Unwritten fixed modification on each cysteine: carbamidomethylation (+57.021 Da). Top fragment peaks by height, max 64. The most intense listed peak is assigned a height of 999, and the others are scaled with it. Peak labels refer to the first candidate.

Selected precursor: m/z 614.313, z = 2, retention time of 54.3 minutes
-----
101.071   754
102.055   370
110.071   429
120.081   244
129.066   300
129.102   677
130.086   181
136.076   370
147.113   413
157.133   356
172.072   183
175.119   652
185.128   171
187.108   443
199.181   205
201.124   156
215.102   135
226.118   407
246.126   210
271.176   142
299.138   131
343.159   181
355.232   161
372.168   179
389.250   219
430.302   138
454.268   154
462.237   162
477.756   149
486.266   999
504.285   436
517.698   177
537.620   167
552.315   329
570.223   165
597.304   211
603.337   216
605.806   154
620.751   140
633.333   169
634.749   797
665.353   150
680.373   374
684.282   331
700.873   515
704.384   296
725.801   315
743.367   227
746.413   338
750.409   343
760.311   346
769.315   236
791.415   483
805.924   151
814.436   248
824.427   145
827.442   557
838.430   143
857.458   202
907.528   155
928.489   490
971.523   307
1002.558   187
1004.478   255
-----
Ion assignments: y1 = 175.119, y3 = 389.250, y4 = 552.315, y5 = 680.373, y6 = 827.442, y7 = 928.489, b2 = 172.072, y2-NH3 = 271.176, imm Q = 101.071, imm F = 120.081, imm Y = 136.076
Potential peptides:
1. GNQTFQYTIR (0.90)
Molecular formula: C54H82N16O17
Monoisotopic mass: 1226.6044 Da
Explained intensity: 23%
Cleavages seen: 7 of 9

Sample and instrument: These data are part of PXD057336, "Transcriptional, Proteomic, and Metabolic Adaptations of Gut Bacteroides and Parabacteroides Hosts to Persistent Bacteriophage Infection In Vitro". Digestion of the proteins employed trypsin. The instrument was Orbitrap Exploris 480, and the fragmentation method was HCD.